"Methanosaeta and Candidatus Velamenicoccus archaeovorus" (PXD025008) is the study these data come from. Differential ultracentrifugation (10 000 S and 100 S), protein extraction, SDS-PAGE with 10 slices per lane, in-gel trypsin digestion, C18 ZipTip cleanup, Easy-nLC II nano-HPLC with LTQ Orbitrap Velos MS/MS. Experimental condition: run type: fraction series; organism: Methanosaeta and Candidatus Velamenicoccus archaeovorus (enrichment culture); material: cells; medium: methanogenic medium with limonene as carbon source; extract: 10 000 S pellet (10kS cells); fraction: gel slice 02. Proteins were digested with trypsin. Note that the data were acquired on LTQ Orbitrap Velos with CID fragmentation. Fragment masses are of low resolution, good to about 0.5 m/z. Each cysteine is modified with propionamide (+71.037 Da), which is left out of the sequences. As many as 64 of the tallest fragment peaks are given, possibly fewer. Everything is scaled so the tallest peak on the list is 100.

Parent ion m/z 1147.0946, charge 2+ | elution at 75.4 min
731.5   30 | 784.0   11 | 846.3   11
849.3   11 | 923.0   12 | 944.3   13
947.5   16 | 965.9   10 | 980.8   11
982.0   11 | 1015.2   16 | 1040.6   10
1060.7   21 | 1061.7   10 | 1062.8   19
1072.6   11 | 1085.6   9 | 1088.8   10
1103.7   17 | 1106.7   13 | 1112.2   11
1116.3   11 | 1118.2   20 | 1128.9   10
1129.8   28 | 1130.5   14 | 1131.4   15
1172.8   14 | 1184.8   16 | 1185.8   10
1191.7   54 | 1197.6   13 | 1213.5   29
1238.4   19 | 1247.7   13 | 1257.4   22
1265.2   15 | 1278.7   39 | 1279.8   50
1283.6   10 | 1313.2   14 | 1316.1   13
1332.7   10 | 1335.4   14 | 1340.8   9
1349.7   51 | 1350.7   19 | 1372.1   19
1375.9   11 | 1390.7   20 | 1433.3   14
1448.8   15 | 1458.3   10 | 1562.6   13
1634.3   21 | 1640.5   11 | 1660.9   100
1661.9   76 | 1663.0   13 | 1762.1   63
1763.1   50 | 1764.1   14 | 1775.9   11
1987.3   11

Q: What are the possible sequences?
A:
#1 LTMSVTPTLASMLTDSLLQDR (99%)

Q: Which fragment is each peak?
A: y6 (731.5), y8 (947.5), y9 (1060.7), y9 isotope (1061.7), y10 (1191.7), y11 (1278.7), y12 (1349.7), y12 isotope (1350.7), y15 (1660.9), y15 isotope (1661.9), y16 (1762.1)

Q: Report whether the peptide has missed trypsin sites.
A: No, none.

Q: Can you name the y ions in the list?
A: y6, y8, y9, y10, y11, y12, y15 and y16.

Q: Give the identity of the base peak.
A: Ion y15 is the peak at m/z 1660.9: the last 15 residues (PTLASMLTDSLLQDR), charge 1+.

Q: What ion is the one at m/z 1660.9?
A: The m/z 1660.9 peak is y15, meaning the last 15 residues (PTLASMLTDSLLQDR), charge 1+.